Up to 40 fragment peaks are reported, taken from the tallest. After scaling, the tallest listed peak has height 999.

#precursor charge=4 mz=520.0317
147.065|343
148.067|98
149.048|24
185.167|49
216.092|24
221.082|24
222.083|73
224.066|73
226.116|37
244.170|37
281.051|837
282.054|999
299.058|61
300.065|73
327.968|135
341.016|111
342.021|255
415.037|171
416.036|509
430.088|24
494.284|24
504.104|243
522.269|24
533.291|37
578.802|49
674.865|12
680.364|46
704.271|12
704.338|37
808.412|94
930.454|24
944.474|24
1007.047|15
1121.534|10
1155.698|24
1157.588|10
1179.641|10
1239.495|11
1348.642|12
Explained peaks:
a2	185.167
b9 2+	522.269
y4	533.291
b10 2+	578.802
y5	680.364
y6	808.412
Call: LVQPHQDPQLLQFMNIR
Estimated probability: 0.90
Next best: -
Modified residues: none | Chemical formula: C93H149N27O25S | Calculated mass: 2076.0939 Da | Precursor mass error: +1.8 ppm | Backbone bonds with an ion: 5 of 16 | Observed mass: 2076.098 Da | Order not fixed by the main ion series: L1-Q9, M14-R17

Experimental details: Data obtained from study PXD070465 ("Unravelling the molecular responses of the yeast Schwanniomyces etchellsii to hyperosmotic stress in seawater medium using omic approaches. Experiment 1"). Experimental condition: organism: Schwanniomyces etchellsii; strain: CECT 11406; material: yeast cells. The proteins were cleaved with trypsin. Instrument = TripleTOF 6600+.